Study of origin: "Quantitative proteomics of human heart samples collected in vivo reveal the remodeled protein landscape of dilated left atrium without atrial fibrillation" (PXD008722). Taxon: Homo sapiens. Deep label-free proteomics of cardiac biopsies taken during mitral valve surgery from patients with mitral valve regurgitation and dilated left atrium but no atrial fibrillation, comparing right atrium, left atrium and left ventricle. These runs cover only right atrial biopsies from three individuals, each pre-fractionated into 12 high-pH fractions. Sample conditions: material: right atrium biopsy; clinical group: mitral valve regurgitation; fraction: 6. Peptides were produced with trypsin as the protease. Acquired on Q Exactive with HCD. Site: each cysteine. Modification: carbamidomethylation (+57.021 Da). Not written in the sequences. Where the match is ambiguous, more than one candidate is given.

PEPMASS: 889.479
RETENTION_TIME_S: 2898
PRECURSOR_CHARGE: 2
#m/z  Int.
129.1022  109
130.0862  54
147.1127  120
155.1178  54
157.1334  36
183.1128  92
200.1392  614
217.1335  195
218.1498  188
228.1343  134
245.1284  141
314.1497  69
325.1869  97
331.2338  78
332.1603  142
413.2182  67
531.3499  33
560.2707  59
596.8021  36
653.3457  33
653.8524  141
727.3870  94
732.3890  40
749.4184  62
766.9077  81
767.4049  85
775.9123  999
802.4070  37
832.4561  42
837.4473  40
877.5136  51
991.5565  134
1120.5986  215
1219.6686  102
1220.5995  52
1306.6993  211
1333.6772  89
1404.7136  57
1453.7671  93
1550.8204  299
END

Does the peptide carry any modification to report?
Yes. The peptide carries the following: dioxidation on W10.

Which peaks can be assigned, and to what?
y1 +K = 147.1127, y2 +A = 218.1498, y3 +L = 331.2338, y5 +SL = 531.3499, y6 +W(diox) = 749.4184, y7 +K = 877.5136, y8 +N = 991.5565, y9 +E = 1120.5986, y10 +V = 1219.6686, y11 +S = 1306.6993, y11^2+ = 653.8524, y12 +F = 1453.7671, y12^2+ = 727.3870, y13 +P = 1550.8204, y13^2+ = 775.9123, y14^2+ +L = 832.4561, b2 +NL = 228.1343, b3 +P = 325.1869, y1-18 = 129.1022, y1-17 = 130.0862, y6-17 = 732.3890, y13-18^2+ = 766.9077, y13-17^2+ = 767.4049, a2 = 200.1392, int PF-28 = 217.1335, int PF = 245.1284, int PFS-18 = 314.1497, int PFS = 332.1603, int PFSVE = 560.2707

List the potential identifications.
NLPFSVENKW(diox)SLLAK, 0.90